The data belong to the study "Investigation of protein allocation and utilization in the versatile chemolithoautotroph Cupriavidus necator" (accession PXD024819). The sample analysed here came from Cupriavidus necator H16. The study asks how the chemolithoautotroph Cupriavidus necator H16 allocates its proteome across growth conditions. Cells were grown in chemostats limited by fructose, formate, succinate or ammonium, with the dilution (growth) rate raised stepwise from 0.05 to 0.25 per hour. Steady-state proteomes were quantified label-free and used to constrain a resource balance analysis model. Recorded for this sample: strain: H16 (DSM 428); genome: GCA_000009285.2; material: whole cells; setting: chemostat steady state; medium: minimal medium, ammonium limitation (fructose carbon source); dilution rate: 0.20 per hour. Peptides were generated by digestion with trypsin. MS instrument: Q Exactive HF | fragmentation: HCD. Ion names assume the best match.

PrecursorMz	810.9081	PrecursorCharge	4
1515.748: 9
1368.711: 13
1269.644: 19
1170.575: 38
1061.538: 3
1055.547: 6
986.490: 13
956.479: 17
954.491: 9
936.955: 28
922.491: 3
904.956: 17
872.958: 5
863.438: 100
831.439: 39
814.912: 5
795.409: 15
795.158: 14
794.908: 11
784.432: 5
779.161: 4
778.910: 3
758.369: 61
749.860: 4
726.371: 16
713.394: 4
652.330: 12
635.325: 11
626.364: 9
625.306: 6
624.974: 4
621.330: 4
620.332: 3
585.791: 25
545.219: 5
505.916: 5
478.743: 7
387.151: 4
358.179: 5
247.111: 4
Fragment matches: 863.438 = b(16)^2; 1170.575 = b(11); 936.955 = y(17)^2; 585.791 = b(11)^2; 1269.644 = b(12); 956.479 = b(9); 904.956 = y(17)-CH4SO^2; 795.409 = precursor-CH4SO^4 iso2; 795.158 = precursor-CH4SO^4 iso1; 1368.711 = b(13); 986.490 = y(18)^2; 652.330 = y(12)^2; 635.325 = b(12)^2; 794.908 = precursor-CH4SO^4; 626.364 = b(5); 954.491 = y(18)-CH4SO^2; 1515.748 = b(14); 478.743 = b(9)^2; 625.306 = y(17)^3 iso1; 1055.547 = b(10); 784.432 = b(7); 505.916 = y(14)^3; 358.179 = M[Oxidation]PI internal; 814.912 = y(15)^2; 624.974 = y(17)^3; 247.111 = VM[Oxidation] internal; 713.394 = b(6); 749.860 = b(14)-NH3^2; 387.151 = GDVD internal; 620.332 = y(12)-CH4SO^2
Suggested sequence: IRQEVSAGDVDVVM[Oxidation]PIPDSSRPAAM[Oxidation]QVANR
How sure: 90%
Other candidates: n/a
PTMs: oxidation on M14 and oxidation on M25
Calculated mass: 3239.6027 Da
Error: +0.2 ppm
Bond coverage: 12 of 29
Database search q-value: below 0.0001
Protein: Amidophosphoribosyltransferase (purF, Q0K8I2)
Stretches of unproven order: I1-V5, G8-D9, P17-D18, S19-R30